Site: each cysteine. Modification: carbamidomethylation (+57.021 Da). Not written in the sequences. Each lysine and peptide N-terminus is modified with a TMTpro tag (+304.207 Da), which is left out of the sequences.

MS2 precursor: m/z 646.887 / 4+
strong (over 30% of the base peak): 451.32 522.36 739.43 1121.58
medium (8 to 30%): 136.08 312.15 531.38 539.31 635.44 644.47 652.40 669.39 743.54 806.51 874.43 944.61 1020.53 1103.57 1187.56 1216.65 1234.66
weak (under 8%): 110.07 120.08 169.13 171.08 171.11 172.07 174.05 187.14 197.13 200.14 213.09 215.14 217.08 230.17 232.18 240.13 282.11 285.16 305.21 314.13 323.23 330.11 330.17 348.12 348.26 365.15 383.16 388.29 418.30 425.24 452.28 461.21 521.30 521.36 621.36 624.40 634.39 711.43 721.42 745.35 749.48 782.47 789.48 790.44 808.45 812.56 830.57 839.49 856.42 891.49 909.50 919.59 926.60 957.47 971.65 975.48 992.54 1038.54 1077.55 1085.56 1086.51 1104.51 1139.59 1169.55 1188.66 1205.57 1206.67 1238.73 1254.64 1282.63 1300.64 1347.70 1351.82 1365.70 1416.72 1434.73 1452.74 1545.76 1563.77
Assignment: LLIVSNPVDILTYVAW[Dioxidation]K
Match confidence: fair
Alternatives: IIIVSNPVDILTYVAW[Dioxidation]K, speculative
Mass alone cannot separate the I and L versions.
Neutral mass: 2583.519 Da
Fragment matches, taking the likeliest candidate: 451.32 y1; 669.39 y2; 839.49 y4; 418.30 b1; 531.38 b2; 644.47 b3; 743.54 b4; 830.57 b5; 944.61 b6; 812.56 b5-H2O; 926.60 b6-H2O; 1238.73 b9-NH3; 1351.82 b10-NH3; 312.15 internal-PVD; 425.24 internal-PVDI; 136.08 immonium Y; 305.21 whole tag

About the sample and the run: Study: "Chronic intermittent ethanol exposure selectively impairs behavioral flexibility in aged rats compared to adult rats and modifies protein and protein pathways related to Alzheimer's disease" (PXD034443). organism=Rattus norvegicus. Recorded for this sample: material: hippocampus; time: aged (70 weeks old at start); tmt mix: ethanol gavage and water gavage rats; fraction: 8. The peptides come from proteins digested with trypsin. Acquisition instrument: Q Exactive HF.